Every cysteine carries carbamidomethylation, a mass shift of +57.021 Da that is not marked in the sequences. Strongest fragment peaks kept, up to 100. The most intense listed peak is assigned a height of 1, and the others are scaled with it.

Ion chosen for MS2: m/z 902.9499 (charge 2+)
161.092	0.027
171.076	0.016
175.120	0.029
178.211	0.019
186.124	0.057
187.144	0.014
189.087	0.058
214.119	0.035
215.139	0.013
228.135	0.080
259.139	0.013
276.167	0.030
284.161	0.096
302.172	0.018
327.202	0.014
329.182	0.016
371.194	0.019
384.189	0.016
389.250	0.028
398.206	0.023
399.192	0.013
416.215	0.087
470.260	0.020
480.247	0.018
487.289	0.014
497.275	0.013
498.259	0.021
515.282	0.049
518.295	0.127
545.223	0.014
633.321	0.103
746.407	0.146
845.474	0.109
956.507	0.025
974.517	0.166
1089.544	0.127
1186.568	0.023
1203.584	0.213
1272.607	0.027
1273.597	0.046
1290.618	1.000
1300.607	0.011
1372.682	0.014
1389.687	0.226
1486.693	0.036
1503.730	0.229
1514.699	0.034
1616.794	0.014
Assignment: STINVSNDEVIDEITR
Posterior probability: 99%
PTMs: none | Calculated monoisotopic mass: 1803.8850 Da | Matched intensity: 95% | Residues whose order the peaks leave open: S1-T2
What each peak is: y11 = 1290.62 | y13 = 1503.73 | y12 = 1389.69 | y10 = 1203.58 | y8 = 974.52 | y6 = 746.41 | y4 = 518.30 | y9 = 1089.54 | y7 = 845.47 | y5 = 633.32 | b3-H2O = 284.16 | b4 = 416.22 | int. IN = 228.14 | b2 = 189.09 | int. NV-CO = 186.12 | b5 = 515.28 | y11-NH3 = 1273.60 | y13-NH3 = 1486.69 | int. NV = 214.12 | y2 = 276.17 | y1 = 175.12 | y3 = 389.25 | y11-H2O = 1272.61 | a2 = 161.09 | y8-H2O = 956.51 | b4-H2O = 398.21 | y10-NH3 = 1186.57 | b5-NH3 = 498.26 | b3 = 302.17 | b2-H2O = 171.08 | int. TIN = 329.18 | int. INV = 327.20 | int. TI-CO = 187.14 | a5 = 487.29 | int. TI = 215.14 | b5-H2O = 497.28 | y2-NH3 = 259.14 | b4-NH3 = 399.19

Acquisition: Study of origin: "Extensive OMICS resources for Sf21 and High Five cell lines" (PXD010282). The study covers Spodoptera frugiperda and Trichoplusia ni. Recorded for this sample: strain: High Five; material: cells; extract: tryptic peptides, high pH reversed-phase prefractionated; method: MaxQuant Andromeda peak list, HCD FTMS. Proteins were cut into peptides with trypsin. Fragment peaks have been charge-reduced to 1+ wherever their charge could be determined.